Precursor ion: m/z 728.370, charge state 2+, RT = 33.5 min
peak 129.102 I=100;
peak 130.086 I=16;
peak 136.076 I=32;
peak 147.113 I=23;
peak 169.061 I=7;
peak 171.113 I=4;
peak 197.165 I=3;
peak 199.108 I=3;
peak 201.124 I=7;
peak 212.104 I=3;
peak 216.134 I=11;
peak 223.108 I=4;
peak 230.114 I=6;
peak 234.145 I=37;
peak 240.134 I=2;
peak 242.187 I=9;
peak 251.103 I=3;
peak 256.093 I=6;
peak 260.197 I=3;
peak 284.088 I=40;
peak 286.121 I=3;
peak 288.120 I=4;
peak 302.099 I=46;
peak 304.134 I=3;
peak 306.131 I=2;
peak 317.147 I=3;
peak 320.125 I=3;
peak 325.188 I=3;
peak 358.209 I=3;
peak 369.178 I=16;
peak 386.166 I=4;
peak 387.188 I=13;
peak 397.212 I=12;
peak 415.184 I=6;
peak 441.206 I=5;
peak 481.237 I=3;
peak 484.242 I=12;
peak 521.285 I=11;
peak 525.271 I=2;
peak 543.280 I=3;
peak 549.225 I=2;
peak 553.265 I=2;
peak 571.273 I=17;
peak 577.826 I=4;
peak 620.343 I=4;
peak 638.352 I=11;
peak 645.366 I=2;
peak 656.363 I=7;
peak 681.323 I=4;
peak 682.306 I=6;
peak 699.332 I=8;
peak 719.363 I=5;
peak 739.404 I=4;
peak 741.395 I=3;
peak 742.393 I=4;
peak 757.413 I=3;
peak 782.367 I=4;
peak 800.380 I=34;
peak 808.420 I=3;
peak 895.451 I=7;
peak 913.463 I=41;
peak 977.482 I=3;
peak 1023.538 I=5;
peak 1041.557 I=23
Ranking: {"EGDIKLTQSSYSK": "very strong"}
Modifications: none
Calculated mass: 1454.7253 Da
Bond coverage: 10 of 12
Protein's organism: Treponema denticola
Neutral mass: 1454.725 Da
Order taken from the database: E1-D3
Fragment assignments: 147.113 [y1+] | 234.145 [y2+] | 397.212 [y3+] | 484.242 [y4+] | 571.273 [y5+] | 699.332 [y6+] | 800.380 [y7+] | 913.463 [y8+] | 1041.557 [y9+] | 521.285 [y9++] | 577.826 [y10++] | 302.099 [b3+] | 415.184 [b4+] | 543.280 [b5+] | 656.363 [b6+] | 757.413 [b7+] | 129.102 [y1-H2O+] | 130.086 [y1-NH3+] | 216.134 [y2-H2O+] | 553.265 [y5-H2O+] | 681.323 [y6-H2O+] | 682.306 [y6-NH3+] | 782.367 [y7-H2O+] | 895.451 [y8-H2O+] | 169.061 [b2-H2O+] | 284.088 [b3-H2O+] | 525.271 [b5-H2O+] | 638.352 [b6-H2O+] | 739.404 [b7-H2O+] | 387.188 [a4+] | 719.363 [p-H2O++] | 212.104 [int(TQ-H2O)] | 223.108 [int(SY-CO)] | 230.114 [int(TQ)] | 242.187 [int(IK)] | 251.103 [int(SY)] | 317.147 [int(TQS)] | 136.076 [imm(Y)]

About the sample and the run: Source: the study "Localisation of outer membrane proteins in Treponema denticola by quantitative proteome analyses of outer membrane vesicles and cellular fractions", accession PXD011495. The sample was sourced from Treponema denticola ATCC 35405. Sample conditions: strain: ATCC 35405. The digesting enzyme was trypsin. Precursors were fragmented using HCD; instrument: Q Exactive.